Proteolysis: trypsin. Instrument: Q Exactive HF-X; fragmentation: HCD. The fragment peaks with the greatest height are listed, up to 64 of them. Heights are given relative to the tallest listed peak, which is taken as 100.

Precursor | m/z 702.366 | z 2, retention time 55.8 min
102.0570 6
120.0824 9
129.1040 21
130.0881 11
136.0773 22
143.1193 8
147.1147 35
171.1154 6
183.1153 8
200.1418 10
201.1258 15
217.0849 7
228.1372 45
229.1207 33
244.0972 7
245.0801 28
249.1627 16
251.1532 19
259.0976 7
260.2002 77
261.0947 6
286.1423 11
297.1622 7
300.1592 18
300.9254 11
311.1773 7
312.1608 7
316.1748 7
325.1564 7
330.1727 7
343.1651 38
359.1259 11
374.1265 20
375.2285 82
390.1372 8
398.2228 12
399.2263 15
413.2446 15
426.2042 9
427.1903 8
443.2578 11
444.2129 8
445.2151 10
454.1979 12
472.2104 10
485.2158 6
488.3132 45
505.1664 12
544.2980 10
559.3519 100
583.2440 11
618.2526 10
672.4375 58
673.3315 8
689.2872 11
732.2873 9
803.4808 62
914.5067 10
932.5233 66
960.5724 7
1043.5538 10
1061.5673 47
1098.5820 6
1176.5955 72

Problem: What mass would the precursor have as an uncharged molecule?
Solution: It is 1402.717 Da, since (m/z − 1.00728) × 2 gives that value.

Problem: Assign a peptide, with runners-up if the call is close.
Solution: GGLDEEMIAIDLK
Confidence: 99%

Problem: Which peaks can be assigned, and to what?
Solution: y5 (559.35), y3 (375.23), y2 (260.20), y10 (1176.60), y8 (932.52), y7 (803.48), y6 (672.44), y9 (1061.57), y4 (488.31), b3 (228.14), b4 (343.17), y1 (147.11), internal LD (229.12), internal DE (245.08), y1-H2O (129.10), internal DEE (374.13), internal AID (300.16), internal IAID (413.24), internal LD-CO (201.13), internal DEEM (505.17), b5-H2O (454.20), y1-NH3 (130.09), internal GLD (286.14), b6-H2O (583.24), a3 (200.14), y9-H2O (1043.55), b5 (472.21), internal EMIA (445.22), y8-H2O (914.51), a5 (444.21), internal GL-CO (143.12), internal EEM (390.14), internal DE-CO (217.08), internal EE (259.10), internal MIA (316.17), b4-H2O (325.16), internal GL (171.12), immonium E (102.06), internal EM (261.09)

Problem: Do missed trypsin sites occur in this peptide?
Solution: No missed cleavages.